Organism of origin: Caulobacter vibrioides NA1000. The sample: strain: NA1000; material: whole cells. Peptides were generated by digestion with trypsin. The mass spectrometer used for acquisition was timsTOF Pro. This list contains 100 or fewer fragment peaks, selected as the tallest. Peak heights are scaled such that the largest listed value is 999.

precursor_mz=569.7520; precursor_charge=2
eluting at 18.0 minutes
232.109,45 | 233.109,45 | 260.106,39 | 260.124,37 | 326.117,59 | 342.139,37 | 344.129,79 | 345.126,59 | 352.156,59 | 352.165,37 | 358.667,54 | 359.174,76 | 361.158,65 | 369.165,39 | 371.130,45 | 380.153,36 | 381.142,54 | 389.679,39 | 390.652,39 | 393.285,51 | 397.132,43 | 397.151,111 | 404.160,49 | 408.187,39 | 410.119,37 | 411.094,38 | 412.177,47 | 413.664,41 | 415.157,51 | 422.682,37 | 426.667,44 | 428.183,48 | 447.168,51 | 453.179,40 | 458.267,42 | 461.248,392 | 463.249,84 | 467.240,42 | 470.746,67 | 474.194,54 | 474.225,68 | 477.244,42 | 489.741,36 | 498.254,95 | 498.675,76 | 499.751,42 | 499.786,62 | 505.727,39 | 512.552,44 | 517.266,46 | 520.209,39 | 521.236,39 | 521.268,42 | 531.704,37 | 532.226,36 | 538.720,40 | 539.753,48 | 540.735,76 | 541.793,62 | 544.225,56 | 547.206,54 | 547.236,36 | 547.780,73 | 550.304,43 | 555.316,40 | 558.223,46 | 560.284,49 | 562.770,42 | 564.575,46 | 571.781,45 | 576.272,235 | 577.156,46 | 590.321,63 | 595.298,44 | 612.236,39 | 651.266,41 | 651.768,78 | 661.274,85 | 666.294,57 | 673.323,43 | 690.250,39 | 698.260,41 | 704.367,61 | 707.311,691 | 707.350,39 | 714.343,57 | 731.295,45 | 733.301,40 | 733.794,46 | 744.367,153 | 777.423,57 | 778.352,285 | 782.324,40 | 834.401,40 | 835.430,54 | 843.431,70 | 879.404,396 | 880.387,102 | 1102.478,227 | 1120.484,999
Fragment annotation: y6+ 707.311, y8+ 879.404, y4+ 461.248, y7+ 778.352, y5+ 576.272, b3-NH3+ 344.129, b3+ 361.158, b4-NH3+ 415.157, a2+ 232.109, y9++ 505.727, b2+ 260.106, y7++ 389.679
Ranked matches:
1. QMTAMDNATR 0.99
Elemental formula: C43H75N15O17S2
Error: -1.1 ppm
Backbone bonds with an ion: 6 of 9
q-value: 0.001
Taxon: Caulobacter vibrioides
Measured neutral mass: 1137.489 Da
Peptide ends: one end was not made by the enzyme
Order not shown by the fragments: N7-R10